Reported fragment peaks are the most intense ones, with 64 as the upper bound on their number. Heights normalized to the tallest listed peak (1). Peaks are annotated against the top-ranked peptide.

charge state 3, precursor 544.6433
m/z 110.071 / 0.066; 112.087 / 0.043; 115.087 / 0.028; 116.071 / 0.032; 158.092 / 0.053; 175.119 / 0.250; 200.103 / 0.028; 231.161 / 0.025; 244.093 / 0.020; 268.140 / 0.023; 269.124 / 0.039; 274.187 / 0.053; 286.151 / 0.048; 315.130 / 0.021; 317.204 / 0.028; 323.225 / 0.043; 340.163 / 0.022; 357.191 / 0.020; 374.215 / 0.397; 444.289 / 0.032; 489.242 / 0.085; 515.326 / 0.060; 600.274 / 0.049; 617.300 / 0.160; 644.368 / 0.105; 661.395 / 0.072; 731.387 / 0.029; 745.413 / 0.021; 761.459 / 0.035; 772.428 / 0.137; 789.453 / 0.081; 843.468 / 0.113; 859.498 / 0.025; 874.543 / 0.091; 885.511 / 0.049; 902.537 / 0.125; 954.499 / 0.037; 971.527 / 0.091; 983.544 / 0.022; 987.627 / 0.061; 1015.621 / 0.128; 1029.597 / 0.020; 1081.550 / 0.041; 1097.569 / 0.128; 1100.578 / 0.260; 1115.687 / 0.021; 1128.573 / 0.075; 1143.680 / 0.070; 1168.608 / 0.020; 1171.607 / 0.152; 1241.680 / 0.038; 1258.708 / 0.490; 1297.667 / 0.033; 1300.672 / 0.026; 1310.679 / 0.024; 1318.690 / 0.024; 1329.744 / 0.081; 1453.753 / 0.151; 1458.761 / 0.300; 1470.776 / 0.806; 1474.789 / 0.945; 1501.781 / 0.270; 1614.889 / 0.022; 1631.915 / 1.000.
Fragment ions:
175.119 y1
374.215 y3
489.242 y4
617.300 y5
843.468 y7
971.527 y8
1100.578 y9
1171.607 y10
231.161 b1²⁺
661.395 b3
789.453 b4
902.537 b5
1015.621 b6
1143.680 b7
1258.708 b8
1329.744 b9
158.092 y1-NH3
286.151 y2-NH3
357.191 y3-NH3
600.274 y5-NH3
954.499 y8-NH3
515.326 b2-NH3
644.368 b3-NH3
772.428 b4-NH3
885.511 b5-NH3
1241.680 b8-NH3
761.459 a4
874.543 a5
987.627 a6
1115.687 a7
1631.915 p
200.103 internal-AQ
244.093 internal-QD
315.130 internal-QDA
112.087 imm R-NH3
Peptide candidates:
1. [TMTpro]-RAEQLLQDAQR (99%)
Formula: C62[13C]7H119N21[15N]2O22
Error: +0.3 ppm
Matched intensity: 57%
Bonds covered: 10 of 10

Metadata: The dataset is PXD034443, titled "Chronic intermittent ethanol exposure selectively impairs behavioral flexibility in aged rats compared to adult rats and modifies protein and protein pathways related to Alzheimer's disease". Sample source (organism): Rattus norvegicus. Sample details: material: hippocampus; time: aged (70 weeks old at start); tmt mix: ethanol gavage and water gavage rats; fraction: 20. Cleaved with trypsin. The mass spectrometer was Q Exactive HF.